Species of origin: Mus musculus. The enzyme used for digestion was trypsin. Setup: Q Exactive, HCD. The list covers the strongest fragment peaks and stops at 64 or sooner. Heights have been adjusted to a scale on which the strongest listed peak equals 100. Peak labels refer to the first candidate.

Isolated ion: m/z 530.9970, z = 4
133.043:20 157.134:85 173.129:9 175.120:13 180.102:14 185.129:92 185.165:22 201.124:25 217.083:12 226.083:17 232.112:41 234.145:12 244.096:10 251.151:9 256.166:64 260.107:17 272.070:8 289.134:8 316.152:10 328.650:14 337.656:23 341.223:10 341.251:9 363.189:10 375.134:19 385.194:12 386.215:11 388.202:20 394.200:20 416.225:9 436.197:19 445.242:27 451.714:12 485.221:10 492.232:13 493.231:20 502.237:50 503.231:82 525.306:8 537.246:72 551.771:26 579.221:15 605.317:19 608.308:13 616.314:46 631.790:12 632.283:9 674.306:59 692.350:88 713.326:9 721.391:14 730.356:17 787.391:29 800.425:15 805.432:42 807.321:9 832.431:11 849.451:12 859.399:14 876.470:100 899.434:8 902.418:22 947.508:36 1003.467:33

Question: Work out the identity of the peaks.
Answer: {"y1": 175.12, "y3": 436.20, "y4": 537.25, "y5": 674.31, "y5^2+": 337.66, "y6": 787.39, "y6^2+": 394.20, "y7": 902.42, "y7^2+": 451.71, "y8": 1003.47, "y8^2+": 502.24, "y9^2+": 551.77, "y10^2+": 631.79, "b2": 289.13, "b3": 388.20, "b4": 503.23, "b5": 616.31, "b6": 730.36, "b7": 859.40, "y5-H2O^2+": 328.65, "y6-H2O^2+": 385.19, "y8-H2O^2+": 493.23, "b4-H2O": 485.22, "b6-NH3": 713.33, "internal VTD": 316.15, "internal C(cam)VD": 375.13, "immonium C(cam)": 133.04}

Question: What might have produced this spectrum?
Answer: KC(cam)VDINEC(cam)VTDLHTC(cam)TR [0.99]
Probably mixed in: LAALSIEESK [z=2] - b2 185.13, y2 234.15, b3 256.17, y3 363.19, y4 492.23, y5 605.32, y6 692.35, y7 805.43, y8 876.47, y9 947.51